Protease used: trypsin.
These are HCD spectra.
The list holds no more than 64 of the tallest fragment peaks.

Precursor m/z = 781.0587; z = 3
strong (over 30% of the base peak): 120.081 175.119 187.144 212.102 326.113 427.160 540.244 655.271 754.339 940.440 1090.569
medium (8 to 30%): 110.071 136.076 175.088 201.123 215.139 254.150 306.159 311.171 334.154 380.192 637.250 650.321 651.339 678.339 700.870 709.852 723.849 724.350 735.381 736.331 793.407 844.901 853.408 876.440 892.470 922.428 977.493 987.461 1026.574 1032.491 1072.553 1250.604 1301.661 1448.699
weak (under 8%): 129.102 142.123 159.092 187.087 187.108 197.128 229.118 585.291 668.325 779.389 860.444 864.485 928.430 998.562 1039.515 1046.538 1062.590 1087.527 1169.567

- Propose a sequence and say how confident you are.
  LTGM[Oxidation]AFRVPTPDVSVVDLTC[Trioxidation]R
How sure: 0.90
Also possible: n/a

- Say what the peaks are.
  * 175.119 = y1
* 655.271 = y5
* 754.339 = y6
* 326.113 = y2
* 427.160 = y3
* 1090.569 = b10
* 187.144 = a2
* 540.244 = y4
* 120.081 = imm(F)
* 940.440 = y8
* 892.470 = b8
* 215.139 = b2
* 853.408 = y7
* 1026.574 = b10-CH4SO
* 736.331 = y6-H2O
* 201.123 = internal DL-CO
* 1072.553 = b10-H2O
* 793.407 = b7
* 254.150 = b3-H2O
* 922.428 = y8-H2O
* 229.118 = internal DL
* 1039.515 = y9
* 187.108 = internal VS
* 197.128 = b2-H2O

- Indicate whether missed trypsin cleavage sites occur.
  1 missed, following R7.

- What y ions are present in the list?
  y1, y2, y3, y4, y5, y6, y7, y8 and y9.

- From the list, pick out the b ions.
  b2, b7, b8 and b10.

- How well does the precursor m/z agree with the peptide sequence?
  Calculation gives m/z 781.0557, hence an error of +3.8 ppm.